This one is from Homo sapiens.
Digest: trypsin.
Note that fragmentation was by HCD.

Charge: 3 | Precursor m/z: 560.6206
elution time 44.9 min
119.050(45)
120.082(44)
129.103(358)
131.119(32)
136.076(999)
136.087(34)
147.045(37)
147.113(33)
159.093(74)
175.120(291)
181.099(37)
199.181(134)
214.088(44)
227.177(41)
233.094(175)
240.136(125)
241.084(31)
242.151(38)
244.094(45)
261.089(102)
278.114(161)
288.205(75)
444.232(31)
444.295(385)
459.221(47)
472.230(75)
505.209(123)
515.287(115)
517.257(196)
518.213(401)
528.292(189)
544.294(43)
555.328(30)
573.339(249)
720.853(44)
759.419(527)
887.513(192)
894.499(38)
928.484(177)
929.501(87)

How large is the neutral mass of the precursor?
Computed: 1678.840 Da. Method: (m/z − 1.00728) × 3.

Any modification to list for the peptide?
None to report.

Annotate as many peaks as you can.
175.12 y1, 288.21 y2, 444.30 y4, 573.34 y5, 759.42 y6, 887.51 y7, 278.11 b2, 555.33 y5-H2O, 261.09 b2-NH3, 244.09 internal-NE, 515.29 internal-EEKK, 136.08 imm(Y), 159.09 imm(W)

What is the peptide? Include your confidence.
1. YNEEEKKWEGVLR, 99%

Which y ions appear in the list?
y1, y2, y4, y5, y6 and y7.

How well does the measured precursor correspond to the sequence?
Calc. m/z 560.6178, error +5.0 ppm.